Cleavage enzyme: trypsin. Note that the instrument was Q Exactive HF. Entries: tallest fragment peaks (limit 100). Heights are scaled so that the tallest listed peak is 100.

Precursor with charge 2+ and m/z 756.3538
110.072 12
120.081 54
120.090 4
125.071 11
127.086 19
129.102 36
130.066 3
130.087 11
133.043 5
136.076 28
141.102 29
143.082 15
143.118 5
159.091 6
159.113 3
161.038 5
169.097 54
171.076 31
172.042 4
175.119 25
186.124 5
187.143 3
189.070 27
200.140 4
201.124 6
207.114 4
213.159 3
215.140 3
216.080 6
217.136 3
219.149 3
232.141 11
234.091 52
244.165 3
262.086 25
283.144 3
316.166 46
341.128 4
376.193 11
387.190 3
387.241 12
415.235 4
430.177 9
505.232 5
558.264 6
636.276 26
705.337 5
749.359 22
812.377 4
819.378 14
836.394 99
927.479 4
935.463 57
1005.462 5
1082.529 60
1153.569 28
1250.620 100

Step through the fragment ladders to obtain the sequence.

Converting the precursor at m/z 756.3538 (2+) to neutral mass gives 1510.693 Da.

y series from the C-terminal end, starting value H2O + H+ (19.018):
y1 175.119: +156.101 = R
y3 376.193: +201.074 = possibly N + S
y4 505.232: +129.039 = E
y5 636.276: +131.044 = M
y6 749.359: +113.083 = L/I
y7 836.394: +87.035 = S
y8 935.463: +99.069 = V
y9 1082.529: +147.066 = F
y10 1153.569: +71.040 = A
y11 1250.620: +97.051 = P
From: last y ion; to: whole peptide (MH+); difference: 261.08 = possibly C(+57.02) + T, or M(+15.99) + N

b ladder, starting at 1.007 for a proton, read from the N-terminus:
b2 262.086: +261.079 = possibly C(+57.02) + T, or M(+15.99) + N
b4 430.177: +168.091 = possibly A + P

Together the steps give [gap 261.079]PAFVSLME[gap 201.074]R, with each open stretch written as its mass. Leu and Ile weigh the same, so both are written L.

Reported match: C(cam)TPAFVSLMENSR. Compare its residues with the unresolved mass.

C(cam)T weighs 261.078, for the gap of 261.079.
NS weighs 201.075, for the gap of 201.074.
The peptide's calculated mass is 1510.691 Da.

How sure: 99%
Annotation:
120.08	Imm-F
133.04	a1
141.10	int. PA-CO
169.10	int. PA
175.12	y1
201.12	int. SL
234.09	a2
262.09	b2
316.17	int. PAF
341.13	b3-H2O
376.19	y3
415.24	int. PAFV
430.18	b4
505.23	y4
636.28	y5
749.36	y6
836.39	y7
935.46	y8
1082.53	y9
1153.57	y10
1250.62	y11